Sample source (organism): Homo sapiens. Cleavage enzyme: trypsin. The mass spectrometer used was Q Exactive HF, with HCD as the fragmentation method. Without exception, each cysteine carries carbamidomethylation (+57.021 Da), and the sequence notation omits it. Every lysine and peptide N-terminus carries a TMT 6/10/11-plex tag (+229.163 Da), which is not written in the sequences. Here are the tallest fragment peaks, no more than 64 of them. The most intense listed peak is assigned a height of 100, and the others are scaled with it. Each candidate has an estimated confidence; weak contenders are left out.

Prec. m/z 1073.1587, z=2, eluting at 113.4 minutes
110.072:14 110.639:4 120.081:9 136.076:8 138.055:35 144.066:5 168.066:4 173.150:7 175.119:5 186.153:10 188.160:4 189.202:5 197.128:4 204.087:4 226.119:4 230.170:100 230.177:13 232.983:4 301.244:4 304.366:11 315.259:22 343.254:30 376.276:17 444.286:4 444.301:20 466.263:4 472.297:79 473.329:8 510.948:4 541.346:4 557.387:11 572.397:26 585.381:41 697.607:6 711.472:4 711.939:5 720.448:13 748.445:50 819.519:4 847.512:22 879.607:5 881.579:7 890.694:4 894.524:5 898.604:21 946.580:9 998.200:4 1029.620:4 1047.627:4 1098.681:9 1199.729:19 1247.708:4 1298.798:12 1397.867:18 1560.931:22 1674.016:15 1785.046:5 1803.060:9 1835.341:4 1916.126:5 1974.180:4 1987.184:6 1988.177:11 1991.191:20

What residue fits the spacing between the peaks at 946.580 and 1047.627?
With a residue mass of 101.048, threonine (T) matches the gap of 101.047.

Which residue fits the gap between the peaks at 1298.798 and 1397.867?
The gap comes to 99.069. The residue that fits is valine (V), residue mass 99.068.

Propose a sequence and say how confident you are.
{"LEIYVVTAEGLRPVK": "99%"}

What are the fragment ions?
136.076 imm(Y), 197.128 internal PV, 230.170 cleaved tag, 315.259 a1, 343.254 b1, 376.276 y1, 444.301 a2, 472.297 b2, 557.387 a3, 572.397 y3, 585.381 b3, 711.472 y4-NH3, 720.448 a4, 748.445 b4, 819.519 a5, 847.512 b5, 881.579 y6-NH3, 898.604 y6, 946.580 b6, 1029.620 b7-H2O, 1047.627 b7, 1098.681 y8, 1199.729 y9, 1247.708 b9, 1298.798 y10, 1397.867 y11, 1560.931 y12, 1674.016 y13, 1785.046 y14-H2O, 1803.060 y14